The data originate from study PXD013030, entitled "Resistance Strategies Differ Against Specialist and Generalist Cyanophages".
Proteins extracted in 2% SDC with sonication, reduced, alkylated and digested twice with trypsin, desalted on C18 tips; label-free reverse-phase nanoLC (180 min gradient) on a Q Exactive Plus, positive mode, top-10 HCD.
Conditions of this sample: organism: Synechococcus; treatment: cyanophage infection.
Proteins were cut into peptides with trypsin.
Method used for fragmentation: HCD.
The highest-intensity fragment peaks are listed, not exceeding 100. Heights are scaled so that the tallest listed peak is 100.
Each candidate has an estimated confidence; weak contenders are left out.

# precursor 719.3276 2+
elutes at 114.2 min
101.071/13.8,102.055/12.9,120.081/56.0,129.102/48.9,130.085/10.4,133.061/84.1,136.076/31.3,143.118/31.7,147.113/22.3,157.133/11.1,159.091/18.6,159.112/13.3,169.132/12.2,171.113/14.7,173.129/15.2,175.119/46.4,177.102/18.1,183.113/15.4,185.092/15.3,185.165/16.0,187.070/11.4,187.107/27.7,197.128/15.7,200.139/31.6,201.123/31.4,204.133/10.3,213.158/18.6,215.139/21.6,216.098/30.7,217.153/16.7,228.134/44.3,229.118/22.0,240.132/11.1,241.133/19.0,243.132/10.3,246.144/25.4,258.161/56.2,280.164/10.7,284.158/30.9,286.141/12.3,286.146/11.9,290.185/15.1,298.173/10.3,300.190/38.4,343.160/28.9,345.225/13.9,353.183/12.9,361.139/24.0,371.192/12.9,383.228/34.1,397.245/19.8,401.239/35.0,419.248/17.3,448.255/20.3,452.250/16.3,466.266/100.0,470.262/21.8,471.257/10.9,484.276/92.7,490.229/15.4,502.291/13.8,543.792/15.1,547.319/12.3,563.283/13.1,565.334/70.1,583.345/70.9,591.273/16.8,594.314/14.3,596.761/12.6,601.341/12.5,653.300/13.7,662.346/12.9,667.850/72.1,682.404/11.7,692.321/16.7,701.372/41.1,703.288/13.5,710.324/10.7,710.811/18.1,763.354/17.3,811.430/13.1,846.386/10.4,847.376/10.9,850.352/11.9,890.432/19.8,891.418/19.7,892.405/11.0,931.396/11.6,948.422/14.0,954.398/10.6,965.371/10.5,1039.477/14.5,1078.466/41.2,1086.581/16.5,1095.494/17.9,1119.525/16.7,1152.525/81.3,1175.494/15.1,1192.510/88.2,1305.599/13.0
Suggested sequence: GGLDFTKDDENIN
Certainty: very high, 99%
Modifications: none
Elemental formula: C60H92N16O25
Error: -0.9 ppm
Share of listed intensity explained: 26%
Neutral mass: 1436.641 Da
Termini: one end was not made by the enzyme
Assigned peaks:
m/z 102.055: E immonium
m/z 120.081: F immonium
m/z 133.061: y1
m/z 200.139: a3
m/z 228.134: b3
m/z 229.118: y2-NH3
m/z 246.144: y2
m/z 286.141: GLD internal
m/z 343.160: b4
m/z 490.229: b5
m/z 563.283: a6
m/z 591.273: b6
m/z 596.761: b11++
m/z 653.300: b12++
m/z 710.324: parent-H2O++
m/z 710.811: parent-NH3++
m/z 847.376: y7
m/z 931.396: y8-NH3
m/z 948.422: y8
m/z 1078.466: b10
m/z 1095.494: y9
m/z 1175.494: b11-NH3
m/z 1192.510: b11
m/z 1305.599: b12